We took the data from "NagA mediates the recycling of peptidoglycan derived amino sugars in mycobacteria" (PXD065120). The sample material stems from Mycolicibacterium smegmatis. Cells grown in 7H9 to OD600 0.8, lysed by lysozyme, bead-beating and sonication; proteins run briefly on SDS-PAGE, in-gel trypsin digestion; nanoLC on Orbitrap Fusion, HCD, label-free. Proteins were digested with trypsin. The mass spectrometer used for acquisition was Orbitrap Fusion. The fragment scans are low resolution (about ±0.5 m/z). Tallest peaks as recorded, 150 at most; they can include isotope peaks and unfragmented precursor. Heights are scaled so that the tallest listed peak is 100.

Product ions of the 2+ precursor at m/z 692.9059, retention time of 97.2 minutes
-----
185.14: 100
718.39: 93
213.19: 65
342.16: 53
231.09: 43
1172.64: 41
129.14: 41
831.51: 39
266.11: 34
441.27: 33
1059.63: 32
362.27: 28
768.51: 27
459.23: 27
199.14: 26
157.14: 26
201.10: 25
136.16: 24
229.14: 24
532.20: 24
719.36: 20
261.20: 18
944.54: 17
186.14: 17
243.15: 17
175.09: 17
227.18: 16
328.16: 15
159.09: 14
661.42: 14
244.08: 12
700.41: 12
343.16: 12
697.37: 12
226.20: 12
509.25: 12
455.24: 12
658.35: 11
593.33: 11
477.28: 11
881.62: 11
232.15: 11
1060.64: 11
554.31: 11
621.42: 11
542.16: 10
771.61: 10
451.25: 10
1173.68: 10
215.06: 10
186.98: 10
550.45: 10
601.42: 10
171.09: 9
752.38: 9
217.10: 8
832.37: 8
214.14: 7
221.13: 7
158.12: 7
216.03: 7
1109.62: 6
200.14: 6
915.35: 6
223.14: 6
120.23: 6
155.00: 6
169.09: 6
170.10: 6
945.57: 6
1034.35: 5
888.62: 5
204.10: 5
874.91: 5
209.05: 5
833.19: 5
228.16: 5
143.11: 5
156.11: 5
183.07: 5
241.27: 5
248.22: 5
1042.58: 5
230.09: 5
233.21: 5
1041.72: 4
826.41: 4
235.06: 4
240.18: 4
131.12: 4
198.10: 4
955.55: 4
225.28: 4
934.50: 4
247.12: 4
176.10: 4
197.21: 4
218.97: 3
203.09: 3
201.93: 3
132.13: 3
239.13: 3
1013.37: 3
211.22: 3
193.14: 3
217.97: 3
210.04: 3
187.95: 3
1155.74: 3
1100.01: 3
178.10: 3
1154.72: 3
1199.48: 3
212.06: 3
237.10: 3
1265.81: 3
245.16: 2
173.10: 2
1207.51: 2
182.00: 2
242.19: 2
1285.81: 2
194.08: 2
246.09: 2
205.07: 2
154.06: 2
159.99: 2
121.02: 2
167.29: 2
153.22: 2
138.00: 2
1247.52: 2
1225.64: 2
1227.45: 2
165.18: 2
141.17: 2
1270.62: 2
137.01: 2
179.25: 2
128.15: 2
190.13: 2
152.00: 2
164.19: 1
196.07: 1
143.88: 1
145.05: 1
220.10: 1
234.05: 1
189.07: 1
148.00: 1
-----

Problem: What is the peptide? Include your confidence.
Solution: VLLDLLGEGLTNK
How sure: 99%

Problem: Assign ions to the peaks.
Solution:
| m/z | ion |
|---|---|
| 185.14 | a2 |
| 718.39 | y7 |
| 213.19 | b2 |
| 1172.64 | y11 |
| 129.14 | y1-H2O |
| 831.51 | y8 |
| 441.27 | b4 |
| 1059.63 | y10 |
| 362.27 | y3 |
| 532.20 | y5 |
| 719.36 | y7 isotope |
| 261.20 | y2 |
| 944.54 | y9 |
| 243.15 | y2-H2O |
| 661.42 | y6 |
| 700.41 | y7-H2O |
| 1060.64 | y10 isotope |
| 554.31 | b5 |
| 1173.68 | y11 isotope |
| 832.37 | y8 isotope |
| 945.57 | y9 isotope |
| 1042.58 | y10-NH3 |
| 1155.74 | y11-NH3 |
| 1154.72 | y11-H2O |
| 1285.81 | y12 |

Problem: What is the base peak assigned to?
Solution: m/z 185.14 corresponds to a2, i.e. the first 2 residues (VL), charge 1+, minus CO.

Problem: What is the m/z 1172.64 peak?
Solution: m/z 1172.64: y11, the last 11 residues (LDLLGEGLTNK), charge 1+.